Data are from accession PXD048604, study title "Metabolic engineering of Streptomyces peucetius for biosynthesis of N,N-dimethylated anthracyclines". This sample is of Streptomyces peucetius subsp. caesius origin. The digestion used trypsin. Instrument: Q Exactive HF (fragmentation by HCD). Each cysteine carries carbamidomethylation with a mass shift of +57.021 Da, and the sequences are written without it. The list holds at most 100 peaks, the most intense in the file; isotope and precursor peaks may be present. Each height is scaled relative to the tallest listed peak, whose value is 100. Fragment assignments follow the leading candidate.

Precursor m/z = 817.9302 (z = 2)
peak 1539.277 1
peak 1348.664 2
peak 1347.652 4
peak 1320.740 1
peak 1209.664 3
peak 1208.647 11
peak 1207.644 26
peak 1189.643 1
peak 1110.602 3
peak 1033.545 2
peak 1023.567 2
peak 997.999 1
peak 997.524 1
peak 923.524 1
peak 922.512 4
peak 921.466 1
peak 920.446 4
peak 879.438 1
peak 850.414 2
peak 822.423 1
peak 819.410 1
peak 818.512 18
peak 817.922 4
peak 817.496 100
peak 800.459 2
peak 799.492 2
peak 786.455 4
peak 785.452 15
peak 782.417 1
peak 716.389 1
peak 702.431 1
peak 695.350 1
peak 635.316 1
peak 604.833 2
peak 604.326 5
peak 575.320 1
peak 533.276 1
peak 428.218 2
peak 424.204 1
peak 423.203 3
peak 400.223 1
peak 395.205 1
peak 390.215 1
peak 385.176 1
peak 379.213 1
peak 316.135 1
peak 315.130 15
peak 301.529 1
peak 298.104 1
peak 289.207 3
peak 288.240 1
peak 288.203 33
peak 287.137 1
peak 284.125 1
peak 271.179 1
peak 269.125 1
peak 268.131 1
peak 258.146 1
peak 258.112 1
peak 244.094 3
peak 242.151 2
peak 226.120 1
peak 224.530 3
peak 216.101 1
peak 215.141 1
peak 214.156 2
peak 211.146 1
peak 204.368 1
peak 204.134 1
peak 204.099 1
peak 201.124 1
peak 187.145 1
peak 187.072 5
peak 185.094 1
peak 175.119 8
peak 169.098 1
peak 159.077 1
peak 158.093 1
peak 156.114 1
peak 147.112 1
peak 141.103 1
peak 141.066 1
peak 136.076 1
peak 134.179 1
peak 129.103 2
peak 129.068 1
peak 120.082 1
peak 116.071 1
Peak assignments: 158.093 [y1-NH3]; 159.077 [a2]; 175.119 [y1]; 185.094 [internal PS]; 187.072 [b2]; 187.145 [internal IT-CO]; 211.146 [internal LP]; 214.156 [internal QL-CO]; 215.141 [internal IT]; 242.151 [internal QL]; 244.094 [internal DQ]; 271.179 [y2-NH3]; 287.137 [a3]; 288.203 [y2]; 289.207 [y2 13C]; 298.104 [b3-NH3]; 315.130 [b3]; 316.135 [b3 13C]; 400.223 [a4]; 423.203 [internal PSTH]; 424.204 [internal PSTH 13C]; 428.218 [b4]; 575.320 [y5]; 604.326 [y11++]; 604.833 [y11++ 13C]; 716.389 [y13-NH3++]; 782.417 [y14++]; 785.452 [y7]; 786.455 [y7 13C]; 850.414 [b8]; 922.512 [y8]; 1023.567 [y9]; 1110.602 [y10]; 1189.643 [y11-H2O]; 1207.644 [y11]; 1208.647 [y11 13C]; 1320.740 [y12]; 1347.652 [b13]; 1348.664 [b13 13C]
ID: ADQLPSTHPITADIR [almost certain]
Modified residues: none | Elemental formula: C70H115N21O24 | Mass error: +2.1 ppm | Intensity explained: 49% | Bonds covered: 11 of 14 | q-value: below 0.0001 | Protein: Aminopeptidase N (pepN, A0ABY6I5E3) | Position in protein: 367-381 | Taxon: Streptomyces peucetius